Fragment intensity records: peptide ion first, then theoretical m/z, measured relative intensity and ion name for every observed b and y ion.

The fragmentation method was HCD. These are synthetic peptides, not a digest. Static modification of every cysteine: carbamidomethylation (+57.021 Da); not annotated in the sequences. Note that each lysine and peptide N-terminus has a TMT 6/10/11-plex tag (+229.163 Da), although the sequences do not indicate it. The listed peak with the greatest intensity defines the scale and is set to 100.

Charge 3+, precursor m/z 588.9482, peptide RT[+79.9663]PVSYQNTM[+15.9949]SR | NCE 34
175.119	9% y1;
193.639	4% b1 2+;
262.151	4% y2;
284.146	100% b2 2+;
332.673	2% b3 2+;
382.207	23% b4 2+;
386.271	1% b1;
409.186	2% y3;
425.723	5% b5 2+;
458.203	1% y7 2+;
507.255	1% b6 2+;
510.234	3% y4;
567.285	11% b2;
571.284	10% b7 2+;
599.780	20% y10 2+;
624.277	11% y5;
628.305	3% b8 2+;
678.829	1% b9 2+;
752.336	10% y6;
795.863	1% b11 2+;
915.399	9% y7;
1002.431	22% y8;
1101.499	2% y9;
1198.552	16% y10

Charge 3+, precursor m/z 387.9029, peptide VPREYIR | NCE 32
175.119	69% y1;
226.137	2% y3 2+;
288.203	20% y2;
291.700	22% b3 2+;
329.239	100% b1;
356.221	32% b4 2+;
417.235	56% y6 2+;
437.753	52% b5 2+;
451.266	48% y3;
494.295	25% b6 2+;
580.309	44% y4;
833.463	6% y6;
874.498	4% b5

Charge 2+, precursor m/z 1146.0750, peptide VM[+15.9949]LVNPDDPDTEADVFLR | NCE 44
175.119	67% y1;
288.203	11% y2;
329.239	92% b1;
435.271	15% y3;
476.274	37% b2;
534.340	100% y4;
589.358	14% b3;
649.367	7% y5;
688.427	6% b4;
720.404	19% y6;
802.469	5% b5;
849.446	7% y7;
950.494	47% y8;
1129.576	2% b8;
1162.574	64% y10;
1277.601	5% y11;
1489.681	2% y13

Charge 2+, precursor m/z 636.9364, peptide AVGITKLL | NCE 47
301.207	100% b1;
400.276	39% b2;
457.297	71% b3;
514.847	8% b6 2+;
570.381	30% b4;
571.389	6% b7 2+;
602.444	13% y3;
671.429	15% b5;
703.492	15% y4;
816.576	3% y5;
873.597	12% y6;
972.665	4% y7

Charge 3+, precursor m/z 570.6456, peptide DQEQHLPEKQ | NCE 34
147.076	2% y1;
345.197	5% b1;
365.718	23% y4 2+;
422.260	4% y5 2+;
434.212	100% b5 2+;
473.256	7% b2;
490.754	16% b6 2+;
504.334	16% y2;
602.298	18% b3;
603.801	1% b8 2+;
633.377	8% y3;
730.430	88% y4;
843.514	7% y5;
867.416	13% b5;
980.500	3% b6

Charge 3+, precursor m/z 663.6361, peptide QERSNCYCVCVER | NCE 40
175.119	100% y1;
304.162	8% y2;
322.190	5% b3 2+;
358.229	11% b1;
365.706	3% b4 2+;
403.230	6% y3;
487.271	9% b2;
502.743	14% b6 2+;
563.261	22% y4;
584.274	13% b7 2+;
662.329	19% y5;
713.824	10% b9 2+;
730.405	10% b4;
751.818	6% y11 2+;
793.839	11% b10 2+;
822.360	30% y6;
907.895	9% b12 2+;
985.423	10% y7;
1145.454	12% y8;
1259.497	4% y9;
1346.529	5% y10

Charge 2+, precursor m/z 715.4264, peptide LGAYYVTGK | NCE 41
343.254	56% b1;
376.276	32% y1;
400.276	62% b2;
433.297	66% y2;
471.313	96% b3;
534.345	96% y3;
633.413	51% y4;
634.376	100% b4;
796.477	51% y5;
797.440	92% b5;
896.508	42% b6;
959.540	26% y6;
997.556	18% b7;
1030.577	11% y7;
1054.577	6% b8;
1087.599	37% y8

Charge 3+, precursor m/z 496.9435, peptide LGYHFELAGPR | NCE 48
175.119	14% y1;
272.172	10% y2;
329.193	8% y3;
343.254	30% b1;
350.703	11% b4 2+;
400.230	11% y4;
400.276	100% b2;
424.237	2% b5 2+;
488.758	2% b6 2+;
513.314	19% y5;
563.339	72% b3;
642.357	12% y6;
700.398	7% b4;
789.425	9% y7